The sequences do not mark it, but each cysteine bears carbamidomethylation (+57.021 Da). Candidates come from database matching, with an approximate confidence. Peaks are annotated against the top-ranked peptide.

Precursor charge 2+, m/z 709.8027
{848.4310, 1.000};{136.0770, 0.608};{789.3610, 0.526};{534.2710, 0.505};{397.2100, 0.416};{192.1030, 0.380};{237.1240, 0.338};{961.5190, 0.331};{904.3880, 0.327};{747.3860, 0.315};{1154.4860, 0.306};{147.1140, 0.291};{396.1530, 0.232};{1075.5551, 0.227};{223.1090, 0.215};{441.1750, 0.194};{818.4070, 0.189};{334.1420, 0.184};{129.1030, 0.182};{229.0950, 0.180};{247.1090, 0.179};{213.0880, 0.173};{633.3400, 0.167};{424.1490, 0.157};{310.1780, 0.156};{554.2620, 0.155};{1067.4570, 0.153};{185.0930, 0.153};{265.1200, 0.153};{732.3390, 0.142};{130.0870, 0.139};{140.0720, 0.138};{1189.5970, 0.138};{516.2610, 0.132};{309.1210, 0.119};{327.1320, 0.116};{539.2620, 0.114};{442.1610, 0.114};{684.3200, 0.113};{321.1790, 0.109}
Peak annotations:
y(1) +K	147.1140
y(6)	732.3390
y(7) +G	789.3610
y(8) +D	904.3880
y(9) +Y	1067.4570
y(10) +S	1154.4860
b(2) +YT	265.1200
y(1)-H2O	129.1030
y(1)-NH3	130.0870
b(2)-H2O	247.1090
b(3)-H2O	334.1420
a(2)	237.1240
Y immonium	136.0770
Proposed peptide: YTSYDGPCQAEK
Match probability: 99%
Modified residues: only the fixed ones
Molecular formula: C60H87N15O23S
Mass error: +6.2 ppm
Matched intensity: 36%
Backbone bonds with an ion: 6 of 11
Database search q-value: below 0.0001
Measured neutral mass: 1417.591 Da
Order taken from the database: Y1-T2, P7-E11

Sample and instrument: organism=Arabidopsis thaliana. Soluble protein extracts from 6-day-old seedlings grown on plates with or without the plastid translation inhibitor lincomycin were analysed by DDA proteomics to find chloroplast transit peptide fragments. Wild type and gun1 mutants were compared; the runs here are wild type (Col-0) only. Sample conditions: strain: Col-0; genotype: wild type; material: seedlings (cotyledons); treatment: lincomycin; time: 6 days after sowing; extract: soluble protein fraction. Digestion of the proteins employed trypsin. Analysis was carried out on Q Exactive.